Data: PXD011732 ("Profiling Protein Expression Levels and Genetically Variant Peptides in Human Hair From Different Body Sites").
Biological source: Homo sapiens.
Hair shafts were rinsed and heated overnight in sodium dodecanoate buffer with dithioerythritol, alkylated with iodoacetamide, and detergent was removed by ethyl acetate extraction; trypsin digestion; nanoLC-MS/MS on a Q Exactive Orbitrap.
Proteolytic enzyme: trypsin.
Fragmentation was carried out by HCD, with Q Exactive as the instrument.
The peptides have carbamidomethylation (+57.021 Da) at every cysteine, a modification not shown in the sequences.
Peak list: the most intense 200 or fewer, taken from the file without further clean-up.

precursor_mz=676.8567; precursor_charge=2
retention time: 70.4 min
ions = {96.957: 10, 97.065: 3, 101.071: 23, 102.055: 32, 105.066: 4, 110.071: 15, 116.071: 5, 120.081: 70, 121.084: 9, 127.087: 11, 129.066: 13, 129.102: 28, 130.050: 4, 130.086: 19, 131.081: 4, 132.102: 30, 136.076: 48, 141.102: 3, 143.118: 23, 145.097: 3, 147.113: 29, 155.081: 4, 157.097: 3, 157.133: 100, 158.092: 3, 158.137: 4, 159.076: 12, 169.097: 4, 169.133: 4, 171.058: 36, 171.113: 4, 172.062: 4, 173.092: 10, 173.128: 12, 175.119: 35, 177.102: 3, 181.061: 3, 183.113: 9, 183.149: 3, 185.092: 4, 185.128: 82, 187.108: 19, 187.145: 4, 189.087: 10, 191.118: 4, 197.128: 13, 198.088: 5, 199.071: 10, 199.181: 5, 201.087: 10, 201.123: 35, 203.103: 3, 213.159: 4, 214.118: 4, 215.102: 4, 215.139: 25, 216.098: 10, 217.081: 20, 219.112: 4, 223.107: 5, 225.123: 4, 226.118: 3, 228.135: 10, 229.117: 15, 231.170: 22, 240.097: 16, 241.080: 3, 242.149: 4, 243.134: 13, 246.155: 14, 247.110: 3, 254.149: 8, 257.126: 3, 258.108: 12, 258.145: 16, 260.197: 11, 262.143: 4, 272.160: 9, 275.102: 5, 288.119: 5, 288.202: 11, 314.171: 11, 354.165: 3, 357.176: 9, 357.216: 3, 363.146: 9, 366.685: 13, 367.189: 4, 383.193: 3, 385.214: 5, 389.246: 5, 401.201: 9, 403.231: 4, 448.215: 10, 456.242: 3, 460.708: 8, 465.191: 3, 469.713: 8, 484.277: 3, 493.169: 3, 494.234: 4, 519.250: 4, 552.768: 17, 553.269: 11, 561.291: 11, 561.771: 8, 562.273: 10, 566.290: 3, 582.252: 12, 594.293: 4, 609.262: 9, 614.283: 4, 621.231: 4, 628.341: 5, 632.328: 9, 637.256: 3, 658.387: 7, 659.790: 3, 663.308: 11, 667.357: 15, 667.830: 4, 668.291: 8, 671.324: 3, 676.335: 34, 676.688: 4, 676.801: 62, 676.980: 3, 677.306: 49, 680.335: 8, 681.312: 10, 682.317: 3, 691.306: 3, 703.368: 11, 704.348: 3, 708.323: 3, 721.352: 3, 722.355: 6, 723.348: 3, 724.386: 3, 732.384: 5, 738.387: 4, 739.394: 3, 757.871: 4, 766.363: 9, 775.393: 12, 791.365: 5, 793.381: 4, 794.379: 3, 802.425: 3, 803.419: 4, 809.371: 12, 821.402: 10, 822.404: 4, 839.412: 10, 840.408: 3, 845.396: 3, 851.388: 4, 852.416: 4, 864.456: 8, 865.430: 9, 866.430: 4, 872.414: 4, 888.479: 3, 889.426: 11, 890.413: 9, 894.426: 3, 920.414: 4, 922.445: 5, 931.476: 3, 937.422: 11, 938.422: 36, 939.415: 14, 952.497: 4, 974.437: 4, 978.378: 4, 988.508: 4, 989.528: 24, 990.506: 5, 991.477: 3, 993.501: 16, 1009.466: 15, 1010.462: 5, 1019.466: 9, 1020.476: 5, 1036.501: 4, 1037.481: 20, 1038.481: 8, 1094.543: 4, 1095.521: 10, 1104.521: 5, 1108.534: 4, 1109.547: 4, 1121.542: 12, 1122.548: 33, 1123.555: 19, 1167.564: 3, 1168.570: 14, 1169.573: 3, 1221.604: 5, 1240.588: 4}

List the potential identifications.
LASELDHVQEVL (99%)

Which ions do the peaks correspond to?
a2 = 157.133; b2 = 185.128; b10 = 1122.548; imm(E) = 102.055; y1 = 132.102; imm(Q) = 101.071; y2 = 231.170; b10 13C = 1123.555; b10-18^2 = 552.768; b9 = 993.501; imm(H) = 110.071; y10 = 1168.570; b10-18^2 13C = 553.269; y7-18 = 821.402; b10^2 13C = 562.273; y7 = 839.412; b8 = 865.430; b3 = 272.160; b4 = 401.201; int. VQE = 357.176; b7 = 766.363; b10^2 = 561.771; b3-18 = 254.149; b10-18 = 1104.521; b11 = 1221.604; int. ASE = 288.119; a2 13C = 158.137; y2-18 = 213.159; b8 13C = 866.430; int. HVQE = 494.234; y7-18 13C = 822.404; a10 = 1094.543; y8 = 952.497; y10 13C = 1169.573; y6 = 724.386; b4-18 = 383.193; y7 13C = 840.408; int. VQEV = 456.242

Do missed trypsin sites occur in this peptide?
None.